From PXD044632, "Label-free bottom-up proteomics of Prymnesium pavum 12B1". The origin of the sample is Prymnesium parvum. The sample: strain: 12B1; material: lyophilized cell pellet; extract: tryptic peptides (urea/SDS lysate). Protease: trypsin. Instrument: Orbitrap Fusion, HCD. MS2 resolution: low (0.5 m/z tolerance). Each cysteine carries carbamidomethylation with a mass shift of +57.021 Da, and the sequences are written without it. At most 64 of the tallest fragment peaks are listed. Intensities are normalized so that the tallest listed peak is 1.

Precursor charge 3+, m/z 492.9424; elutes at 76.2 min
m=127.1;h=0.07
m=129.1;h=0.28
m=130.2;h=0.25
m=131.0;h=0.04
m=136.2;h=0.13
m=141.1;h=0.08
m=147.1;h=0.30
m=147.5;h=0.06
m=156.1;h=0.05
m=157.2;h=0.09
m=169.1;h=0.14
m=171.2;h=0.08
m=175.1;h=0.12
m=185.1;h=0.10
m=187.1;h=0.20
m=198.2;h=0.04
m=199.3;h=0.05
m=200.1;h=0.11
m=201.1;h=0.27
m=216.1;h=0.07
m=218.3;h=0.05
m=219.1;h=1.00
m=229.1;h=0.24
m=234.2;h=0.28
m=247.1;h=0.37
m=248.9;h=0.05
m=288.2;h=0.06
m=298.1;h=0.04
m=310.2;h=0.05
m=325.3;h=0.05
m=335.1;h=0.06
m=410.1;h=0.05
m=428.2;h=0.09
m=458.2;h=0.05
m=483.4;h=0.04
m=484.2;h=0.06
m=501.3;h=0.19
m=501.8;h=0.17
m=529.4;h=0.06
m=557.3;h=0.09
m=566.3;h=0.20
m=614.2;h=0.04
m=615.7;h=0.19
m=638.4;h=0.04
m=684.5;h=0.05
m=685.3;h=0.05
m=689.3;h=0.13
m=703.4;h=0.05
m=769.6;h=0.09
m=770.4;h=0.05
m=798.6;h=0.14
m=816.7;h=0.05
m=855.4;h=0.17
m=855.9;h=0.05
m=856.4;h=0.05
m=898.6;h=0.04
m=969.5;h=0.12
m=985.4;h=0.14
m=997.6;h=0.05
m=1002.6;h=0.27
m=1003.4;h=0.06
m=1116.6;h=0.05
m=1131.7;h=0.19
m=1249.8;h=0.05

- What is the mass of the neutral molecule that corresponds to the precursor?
  The expression (m/z − 1.00728) × 3 evaluates to 1475.805 Da.

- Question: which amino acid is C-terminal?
  The residue is lysine (K).

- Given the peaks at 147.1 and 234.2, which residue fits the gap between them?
  The separation is 87.1, consistent with serine (S) at residue mass 87.0.

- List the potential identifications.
    VFVEFGPRPTLSK (confidence 99%)

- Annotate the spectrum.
  129.1,y1-H2O
147.1,y1
216.1,y2-H2O
219.1,a2
234.2,y2
247.1,b2
428.2,y8 2+
501.8,y9 2+
615.7,y11 2+
689.3,y12 2+
798.6,y7
855.4,y8
1002.6,y9
1131.7,y10

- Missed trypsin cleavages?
  None.